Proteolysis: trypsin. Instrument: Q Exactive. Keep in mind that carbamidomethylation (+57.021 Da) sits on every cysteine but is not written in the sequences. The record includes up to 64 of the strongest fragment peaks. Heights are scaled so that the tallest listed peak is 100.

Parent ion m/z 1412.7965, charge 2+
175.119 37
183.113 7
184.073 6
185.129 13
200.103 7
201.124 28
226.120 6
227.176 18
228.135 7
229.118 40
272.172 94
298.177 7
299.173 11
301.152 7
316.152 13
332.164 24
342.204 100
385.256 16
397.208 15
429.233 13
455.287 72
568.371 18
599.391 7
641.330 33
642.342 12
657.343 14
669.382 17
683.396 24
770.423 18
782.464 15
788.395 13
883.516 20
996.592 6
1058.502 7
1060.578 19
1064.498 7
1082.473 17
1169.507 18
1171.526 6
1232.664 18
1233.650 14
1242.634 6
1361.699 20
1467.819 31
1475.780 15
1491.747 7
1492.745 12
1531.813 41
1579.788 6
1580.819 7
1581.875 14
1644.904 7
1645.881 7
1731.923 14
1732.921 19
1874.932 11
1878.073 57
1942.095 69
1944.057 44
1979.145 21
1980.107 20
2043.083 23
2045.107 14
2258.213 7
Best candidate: DLLLLDVTPLSLGLETAGGVM(ox)TTLIPR
Conf.: 99%
Formula: C126H218N30O40S | Theoretical neutral mass: 2823.5667 Da | Precursor mass error: +4.1 ppm | Intensity explained: 64% | Cleavage: one end was not made by the enzyme | Stretches of unproven order: D1-L2, P9-L10, G13-L14, T16-A17, G18-T22, T23-L24
Peak annotations:
175.119 37 y1
183.113 7 unknown
184.073 6 unknown
185.129 13 unknown
200.103 7 unknown
201.124 28 a2
226.120 6 unknown
227.176 18 internal LL
228.135 7 unknown
229.118 40 b2
272.172 94 y2
298.177 7 internal VTP
299.173 11 unknown
301.152 7 unknown
316.152 13 internal DVT
332.164 24 unknown
342.204 100 b3
385.256 16 y3
397.208 15 unknown
429.233 13 internal LDVT
455.287 72 b4
568.371 18 b5
599.391 7 y5
641.330 33 unknown
642.342 12 unknown
657.343 14 unknown
669.382 17 unknown
683.396 24 b6
770.423 18 unknown
782.464 15 b7
788.395 13 unknown
883.516 20 b8
996.592 6 unknown
1058.502 7 unknown
1060.578 19 y10
1064.498 7 unknown
1082.473 17 unknown
1169.507 18 unknown
1171.526 6 unknown
1232.664 18 y12
1233.650 14 unknown
1242.634 6 unknown
1361.699 20 y13
1467.819 31 y15-CH4SO
1475.780 15 unknown
1491.747 7 unknown
1492.745 12 unknown
1531.813 41 y15
1579.788 6 unknown
1580.819 7 unknown
1581.875 14 unknown
1644.904 7 y16
1645.881 7 unknown
1731.923 14 y17
1732.921 19 y17+i
1874.932 11 unknown
1878.073 57 y19-CH4SO
1942.095 69 y19
1944.057 44 unknown
1979.145 21 unknown
1980.107 20 unknown
2043.083 23 y20
2045.107 14 unknown
2258.213 7 unknown